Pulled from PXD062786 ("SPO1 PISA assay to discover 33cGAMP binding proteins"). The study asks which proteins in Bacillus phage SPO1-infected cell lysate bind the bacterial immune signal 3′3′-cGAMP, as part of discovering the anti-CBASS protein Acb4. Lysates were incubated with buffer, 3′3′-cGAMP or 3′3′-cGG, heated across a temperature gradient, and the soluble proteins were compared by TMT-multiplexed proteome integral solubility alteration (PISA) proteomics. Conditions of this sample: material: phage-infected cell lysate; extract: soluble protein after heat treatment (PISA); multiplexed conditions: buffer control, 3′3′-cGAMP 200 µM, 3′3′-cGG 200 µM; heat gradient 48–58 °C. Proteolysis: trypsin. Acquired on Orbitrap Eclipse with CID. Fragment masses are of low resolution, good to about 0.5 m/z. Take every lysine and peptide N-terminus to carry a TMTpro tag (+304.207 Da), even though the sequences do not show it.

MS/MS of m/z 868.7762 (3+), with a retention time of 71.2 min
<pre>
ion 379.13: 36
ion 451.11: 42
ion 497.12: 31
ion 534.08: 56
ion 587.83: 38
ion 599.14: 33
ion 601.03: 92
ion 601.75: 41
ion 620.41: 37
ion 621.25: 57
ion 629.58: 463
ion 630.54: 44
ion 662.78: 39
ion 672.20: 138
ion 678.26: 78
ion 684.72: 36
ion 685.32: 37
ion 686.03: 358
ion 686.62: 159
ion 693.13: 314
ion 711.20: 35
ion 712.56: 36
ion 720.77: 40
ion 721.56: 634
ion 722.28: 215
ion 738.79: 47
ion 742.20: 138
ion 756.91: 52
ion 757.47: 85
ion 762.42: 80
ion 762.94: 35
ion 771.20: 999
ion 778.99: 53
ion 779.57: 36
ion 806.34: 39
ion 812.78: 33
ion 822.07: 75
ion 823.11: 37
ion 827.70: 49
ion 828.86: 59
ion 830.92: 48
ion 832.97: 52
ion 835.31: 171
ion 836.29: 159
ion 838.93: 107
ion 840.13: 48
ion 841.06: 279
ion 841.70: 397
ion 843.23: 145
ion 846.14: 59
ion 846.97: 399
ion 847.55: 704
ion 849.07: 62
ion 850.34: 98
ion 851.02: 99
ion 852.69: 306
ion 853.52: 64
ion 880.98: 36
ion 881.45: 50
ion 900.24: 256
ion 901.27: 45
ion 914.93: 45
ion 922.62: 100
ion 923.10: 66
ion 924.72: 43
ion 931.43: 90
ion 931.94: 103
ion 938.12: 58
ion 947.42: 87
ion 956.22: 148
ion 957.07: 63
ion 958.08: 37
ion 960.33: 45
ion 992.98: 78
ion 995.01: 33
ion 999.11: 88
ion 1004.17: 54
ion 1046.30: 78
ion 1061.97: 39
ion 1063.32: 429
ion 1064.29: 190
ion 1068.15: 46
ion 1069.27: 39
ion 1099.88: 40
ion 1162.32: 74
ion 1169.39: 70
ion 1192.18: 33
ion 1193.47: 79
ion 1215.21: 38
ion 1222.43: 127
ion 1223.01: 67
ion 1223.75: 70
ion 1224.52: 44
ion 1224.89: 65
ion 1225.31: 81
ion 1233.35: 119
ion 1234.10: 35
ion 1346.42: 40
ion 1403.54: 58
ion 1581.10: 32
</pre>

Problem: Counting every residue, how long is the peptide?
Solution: 20 residues.

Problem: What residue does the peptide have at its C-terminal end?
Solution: K = lysine.

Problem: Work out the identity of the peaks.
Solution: 451.11 is y1, 601.03 is b9++, 629.58 is b10++, 685.32 is y3, 686.03 is b11++, 693.13 is b4, 721.56 is b12++, 742.20 is y4, 762.42 is b13-H2O++ or y12-NH3++, 771.20 is b13++ or y12++, 806.34 is y13++, 843.23 is y5, 852.69 is b14++, 900.24 is y6, 901.27 is y6 isotope, 931.94 is b16++, 947.42 is y16-H2O++, 956.22 is y16++, 960.33 is b17++, 1063.32 is y7, 1099.88 is y19++, 1162.32 is y8, 1233.35 is y9, 1403.54 is y11

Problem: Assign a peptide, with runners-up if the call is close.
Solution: TTADEGNAHGIAVYGTGSM(ox)K (very strong)

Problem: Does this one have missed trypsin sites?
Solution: None present.

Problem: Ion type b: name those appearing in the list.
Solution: b4, b9, b10, b11, b12, b14, b16 and b17.